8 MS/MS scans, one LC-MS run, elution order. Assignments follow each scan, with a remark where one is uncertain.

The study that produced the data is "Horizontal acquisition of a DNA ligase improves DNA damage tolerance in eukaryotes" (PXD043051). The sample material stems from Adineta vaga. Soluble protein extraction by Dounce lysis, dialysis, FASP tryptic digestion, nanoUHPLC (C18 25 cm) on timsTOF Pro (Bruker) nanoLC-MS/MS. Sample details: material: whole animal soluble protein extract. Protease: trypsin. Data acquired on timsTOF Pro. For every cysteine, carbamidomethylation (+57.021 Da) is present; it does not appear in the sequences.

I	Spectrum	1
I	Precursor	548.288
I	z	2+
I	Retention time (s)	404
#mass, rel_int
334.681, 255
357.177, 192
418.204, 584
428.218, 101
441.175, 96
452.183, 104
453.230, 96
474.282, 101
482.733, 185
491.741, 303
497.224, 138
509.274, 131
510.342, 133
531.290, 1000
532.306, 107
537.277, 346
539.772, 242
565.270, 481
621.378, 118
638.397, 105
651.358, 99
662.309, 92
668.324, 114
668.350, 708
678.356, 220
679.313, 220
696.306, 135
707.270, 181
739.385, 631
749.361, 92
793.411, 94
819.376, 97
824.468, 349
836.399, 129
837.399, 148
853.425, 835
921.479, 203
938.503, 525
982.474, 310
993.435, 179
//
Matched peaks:
mz,ion
418.20,y3 +NER
531.29,y4 +L
668.35,y5 +H
334.68,y5 2+
739.39,y6 +A
853.43,y7 +N
982.47,y8 +E
491.74,y8 2+
357.18,b3 +LEN
428.22,b4 +A
565.27,b5 +H
678.36,b6 +L
836.40,y7-NH3
482.73,y8-H2O 2+
537.28,a5
539.77,prec-NH3 2+
Candidate peptides:
1. LENAHLNER [85%]
2. anything else [15%]
Calculated monoisotopic mass: 1094.5469 Da | Explained intensity: 64% | Observed mass: 1094.561 Da | Order taken from the database: N7-R9
Apparently also in the isolation window: SANGEQHLLK, charge 2, m/z 548.79; its peaks: y4 510.34, y5 638.40, y7 824.47, y8 938.50

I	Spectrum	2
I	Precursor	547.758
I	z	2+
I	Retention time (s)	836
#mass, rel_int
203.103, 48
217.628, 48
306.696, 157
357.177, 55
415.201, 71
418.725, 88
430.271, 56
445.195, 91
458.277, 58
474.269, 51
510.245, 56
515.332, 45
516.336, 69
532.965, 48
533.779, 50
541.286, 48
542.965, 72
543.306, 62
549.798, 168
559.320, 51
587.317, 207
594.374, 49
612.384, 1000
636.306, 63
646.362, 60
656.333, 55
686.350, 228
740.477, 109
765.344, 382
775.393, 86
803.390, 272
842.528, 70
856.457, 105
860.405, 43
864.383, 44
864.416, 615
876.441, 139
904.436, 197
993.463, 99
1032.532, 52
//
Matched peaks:
mz,ion
636.31,y5
765.34,y6 +E
864.42,y7 +V
993.46,y8 +E
203.10,a2
357.18,internal-VEQ
Candidate peptides:
1. TEVEQMTEK [85%]
2. anything else [15%]
Calculated monoisotopic mass: 1093.4961 Da | Explained intensity: 24% | Observed mass: 1093.501 Da | Order taken from the database: Q5-K9

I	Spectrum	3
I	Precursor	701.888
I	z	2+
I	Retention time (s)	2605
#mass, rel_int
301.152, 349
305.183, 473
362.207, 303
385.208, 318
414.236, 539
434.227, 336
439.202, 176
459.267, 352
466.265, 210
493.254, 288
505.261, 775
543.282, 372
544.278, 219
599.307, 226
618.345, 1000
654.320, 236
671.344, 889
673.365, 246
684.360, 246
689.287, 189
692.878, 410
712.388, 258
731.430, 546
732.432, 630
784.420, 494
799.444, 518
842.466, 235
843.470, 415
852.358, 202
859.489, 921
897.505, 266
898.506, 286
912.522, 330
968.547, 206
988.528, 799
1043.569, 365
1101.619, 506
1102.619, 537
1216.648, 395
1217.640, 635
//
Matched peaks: none made
Candidate peptides: unknown
Observed mass: 1401.761 Da
Some peaks fit a peptide that may have been co-isolated: GKDLEQIIAEGTK, charge 2, m/z 701.38; its peaks: b3 301.15, y3 305.18, b4 414.24, y4 434.23, y5 505.26, y6 618.35, y7 731.43, b7 784.42, y8 859.49, b8 897.51, b9 968.55, y9 988.53, y10 1101.62, y11 1216.65

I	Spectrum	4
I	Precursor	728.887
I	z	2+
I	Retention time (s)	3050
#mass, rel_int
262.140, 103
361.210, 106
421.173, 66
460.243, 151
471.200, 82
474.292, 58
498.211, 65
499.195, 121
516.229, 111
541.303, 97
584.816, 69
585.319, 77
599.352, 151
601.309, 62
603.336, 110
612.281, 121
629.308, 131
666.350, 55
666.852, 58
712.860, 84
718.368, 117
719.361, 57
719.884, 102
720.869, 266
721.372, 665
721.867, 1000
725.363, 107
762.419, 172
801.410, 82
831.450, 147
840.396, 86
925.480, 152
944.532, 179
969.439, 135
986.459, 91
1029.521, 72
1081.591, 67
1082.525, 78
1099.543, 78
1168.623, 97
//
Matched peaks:
mz,ion
460.24,y4
801.41,y7 +NNL
1029.52,y9 +DI
719.88,prec-H2O 2+
Candidate peptides:
1. QLSVDINNLPSEK [75%]
2. anything else [25%]
Observed mass: 1455.759 Da

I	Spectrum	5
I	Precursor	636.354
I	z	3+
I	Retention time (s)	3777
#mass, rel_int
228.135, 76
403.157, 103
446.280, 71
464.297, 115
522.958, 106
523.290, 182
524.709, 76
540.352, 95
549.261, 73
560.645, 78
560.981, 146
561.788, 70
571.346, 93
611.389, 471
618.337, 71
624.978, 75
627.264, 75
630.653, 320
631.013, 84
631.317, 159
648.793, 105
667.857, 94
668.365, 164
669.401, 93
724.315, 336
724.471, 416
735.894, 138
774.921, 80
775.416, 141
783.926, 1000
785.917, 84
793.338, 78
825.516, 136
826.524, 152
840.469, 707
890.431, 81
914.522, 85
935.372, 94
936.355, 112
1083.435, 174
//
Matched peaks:
mz,ion
914.52,y8
783.93,y14 2+
840.47,y15 2+ +L
560.65,y15 3+
228.14,b2 +VQ
774.92,y14-H2O 2+
775.42,y14-NH3 2+
560.98,y15 3+ iso1
Candidate peptides:
1. VQLPNGDRIPCVLLANK [60%]
2. anything else [40%]
Observed mass: 1906.040 Da

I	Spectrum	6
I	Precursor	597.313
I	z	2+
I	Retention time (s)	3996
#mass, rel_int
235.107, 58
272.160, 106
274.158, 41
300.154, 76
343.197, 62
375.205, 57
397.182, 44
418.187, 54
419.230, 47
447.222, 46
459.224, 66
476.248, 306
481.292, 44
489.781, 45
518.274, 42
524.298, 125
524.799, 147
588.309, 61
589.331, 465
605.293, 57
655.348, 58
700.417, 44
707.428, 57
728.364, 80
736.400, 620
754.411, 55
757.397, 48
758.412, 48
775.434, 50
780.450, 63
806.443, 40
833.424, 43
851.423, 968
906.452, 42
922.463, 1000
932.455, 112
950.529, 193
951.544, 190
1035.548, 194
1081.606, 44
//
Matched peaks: none made
Candidate peptides: none found
Observed mass: 1192.611 Da

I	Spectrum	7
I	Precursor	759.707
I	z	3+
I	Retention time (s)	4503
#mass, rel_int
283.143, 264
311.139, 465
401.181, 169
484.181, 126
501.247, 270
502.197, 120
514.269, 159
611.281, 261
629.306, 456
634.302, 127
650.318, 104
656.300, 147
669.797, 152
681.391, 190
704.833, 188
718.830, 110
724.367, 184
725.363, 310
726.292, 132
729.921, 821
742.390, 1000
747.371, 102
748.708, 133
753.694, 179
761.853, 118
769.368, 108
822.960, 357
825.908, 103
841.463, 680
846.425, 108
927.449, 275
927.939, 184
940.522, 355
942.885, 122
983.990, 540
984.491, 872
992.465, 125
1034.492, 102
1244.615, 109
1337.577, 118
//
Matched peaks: none made
Candidate peptides: unknown
Observed mass: 2276.099 Da

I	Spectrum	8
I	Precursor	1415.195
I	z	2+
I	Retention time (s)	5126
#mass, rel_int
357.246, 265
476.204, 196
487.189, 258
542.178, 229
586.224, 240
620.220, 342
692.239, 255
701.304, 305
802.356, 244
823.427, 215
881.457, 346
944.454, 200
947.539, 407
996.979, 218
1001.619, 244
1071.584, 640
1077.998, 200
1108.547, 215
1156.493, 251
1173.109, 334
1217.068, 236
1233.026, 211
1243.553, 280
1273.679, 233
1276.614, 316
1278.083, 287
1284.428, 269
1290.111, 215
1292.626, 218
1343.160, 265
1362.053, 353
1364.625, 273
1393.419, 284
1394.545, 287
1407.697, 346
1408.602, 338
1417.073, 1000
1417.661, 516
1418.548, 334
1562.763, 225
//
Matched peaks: none made
Candidate peptides: not identified
Observed mass: 2828.375 Da